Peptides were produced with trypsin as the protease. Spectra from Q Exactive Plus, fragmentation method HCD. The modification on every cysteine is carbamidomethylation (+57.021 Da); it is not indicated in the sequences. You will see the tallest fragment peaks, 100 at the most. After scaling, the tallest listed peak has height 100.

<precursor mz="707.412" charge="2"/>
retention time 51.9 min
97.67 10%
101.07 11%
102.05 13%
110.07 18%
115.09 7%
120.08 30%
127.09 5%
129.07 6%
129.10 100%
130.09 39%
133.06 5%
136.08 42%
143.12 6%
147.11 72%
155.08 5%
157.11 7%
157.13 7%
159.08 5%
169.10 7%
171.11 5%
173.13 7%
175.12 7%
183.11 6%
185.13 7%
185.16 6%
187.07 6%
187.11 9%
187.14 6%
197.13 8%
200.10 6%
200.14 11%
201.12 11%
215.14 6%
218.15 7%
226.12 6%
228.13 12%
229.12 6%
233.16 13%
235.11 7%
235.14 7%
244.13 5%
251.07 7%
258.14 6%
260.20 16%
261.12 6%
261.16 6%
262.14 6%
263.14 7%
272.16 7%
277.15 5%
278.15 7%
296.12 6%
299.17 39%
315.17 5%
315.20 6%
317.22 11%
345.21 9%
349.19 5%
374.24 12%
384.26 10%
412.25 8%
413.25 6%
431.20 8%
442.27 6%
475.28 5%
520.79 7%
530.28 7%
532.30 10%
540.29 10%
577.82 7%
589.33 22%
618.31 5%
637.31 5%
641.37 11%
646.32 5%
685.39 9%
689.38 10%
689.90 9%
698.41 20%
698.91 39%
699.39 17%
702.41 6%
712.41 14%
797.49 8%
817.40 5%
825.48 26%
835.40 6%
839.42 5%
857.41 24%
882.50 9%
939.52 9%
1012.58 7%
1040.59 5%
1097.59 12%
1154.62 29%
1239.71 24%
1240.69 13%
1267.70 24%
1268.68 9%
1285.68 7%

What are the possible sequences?
RAITAQALGGTGGLK
Confidence in the match: 99%
Other candidates: none in contention

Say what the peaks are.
{"y1 +K": 147.11, "y2 +L": 260.20, "y3 +G": 317.22, "y4 +G": 374.24, "y5 +T": 475.28, "y6 +G": 532.30, "y7 +G": 589.33, "y8 +L": 702.41, "b4": 442.27, "b6 +AQ": 641.37, "b7 +A": 712.41, "b8 +L": 825.48, "b8²⁺": 413.25, "b9 +G": 882.50, "b10 +G": 939.52, "b11 +T": 1040.59, "b11²⁺": 520.79, "b12 +G": 1097.59, "b13 +G": 1154.62, "b13²⁺": 577.82, "b14 +L": 1267.70, "y1-H2O": 129.10, "y1-NH3": 130.09, "y8-NH3": 685.39, "y14-H2O": 1239.71, "y14-NH3": 1240.69, "b12-H2O²⁺": 540.29, "p-H2O²⁺": 698.41, "p-NH3²⁺": 698.91, "int(LGG)": 228.13, "int(ALGG)": 299.17, "imm Q": 101.07}

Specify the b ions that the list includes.
b4, b6, b7, b8, b9, b10, b11, b12, b13 and b14.

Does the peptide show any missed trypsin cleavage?
The missed-cleavage count is 1, with no cut after R1.

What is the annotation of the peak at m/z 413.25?
m/z 413.25 corresponds to b8²⁺, i.e. the first 8 residues (RAITAQAL), charge 2+.

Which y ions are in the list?
y1, y2, y3, y4, y5, y6, y7 and y8.